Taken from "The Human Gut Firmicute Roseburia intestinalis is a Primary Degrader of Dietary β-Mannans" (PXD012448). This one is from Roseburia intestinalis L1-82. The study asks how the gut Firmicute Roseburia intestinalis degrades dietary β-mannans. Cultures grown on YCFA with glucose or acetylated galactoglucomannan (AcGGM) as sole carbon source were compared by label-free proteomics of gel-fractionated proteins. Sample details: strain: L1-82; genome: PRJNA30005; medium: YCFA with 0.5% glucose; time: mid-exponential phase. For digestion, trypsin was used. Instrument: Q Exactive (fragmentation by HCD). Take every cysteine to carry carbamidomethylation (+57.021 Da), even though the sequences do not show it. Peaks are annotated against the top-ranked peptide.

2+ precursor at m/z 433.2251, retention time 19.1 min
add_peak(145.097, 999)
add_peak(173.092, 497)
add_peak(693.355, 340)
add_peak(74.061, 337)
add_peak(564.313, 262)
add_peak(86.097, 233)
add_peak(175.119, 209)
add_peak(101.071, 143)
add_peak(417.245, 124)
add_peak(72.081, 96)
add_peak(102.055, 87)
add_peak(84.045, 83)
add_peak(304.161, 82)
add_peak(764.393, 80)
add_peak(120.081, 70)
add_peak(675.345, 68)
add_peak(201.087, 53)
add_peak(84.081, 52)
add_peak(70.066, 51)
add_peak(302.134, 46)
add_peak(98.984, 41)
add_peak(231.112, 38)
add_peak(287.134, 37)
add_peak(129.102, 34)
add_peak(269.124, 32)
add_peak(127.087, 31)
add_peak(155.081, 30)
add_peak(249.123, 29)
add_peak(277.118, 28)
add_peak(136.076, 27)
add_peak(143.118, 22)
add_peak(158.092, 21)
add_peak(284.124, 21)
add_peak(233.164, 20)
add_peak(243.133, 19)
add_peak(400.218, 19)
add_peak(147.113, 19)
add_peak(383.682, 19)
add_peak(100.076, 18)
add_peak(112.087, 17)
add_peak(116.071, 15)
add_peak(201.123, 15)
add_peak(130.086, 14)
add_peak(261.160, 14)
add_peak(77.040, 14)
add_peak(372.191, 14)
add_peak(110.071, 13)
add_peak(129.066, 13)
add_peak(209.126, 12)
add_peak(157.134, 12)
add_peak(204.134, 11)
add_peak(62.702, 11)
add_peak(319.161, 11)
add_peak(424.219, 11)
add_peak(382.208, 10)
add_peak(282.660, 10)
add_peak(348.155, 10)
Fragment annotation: 175.12: y1 | 304.16: y2 | 417.25: y3 | 564.31: y4 | 282.66: y4^2 | 693.36: y5 | 764.39: y6 | 173.09: b2 | 302.13: b3 | 158.09: y1-17 | 287.13: y2-17 | 400.22: y3-17 | 675.35: y5-18 | 155.08: b2-18 | 284.12: b3-18 | 74.06: a1 | 145.10: a2 | 424.22: precursor-18^2 | 201.09: int(AE) | 233.16: int(FL-28) | 243.13: int(LE) | 249.12: int(EF-28) | 261.16: int(FL) | 277.12: int(EF) | 348.16: int(AEF) | 84.05: immonium E-18 | 86.10: immonium L/I | 102.06: immonium E | 112.09: immonium R-17 | 120.08: immonium F
Ranking:
  TAEFLER [98%]
Modifications: none | Precursor mass error: +1.7 ppm | Matched intensity: 83% | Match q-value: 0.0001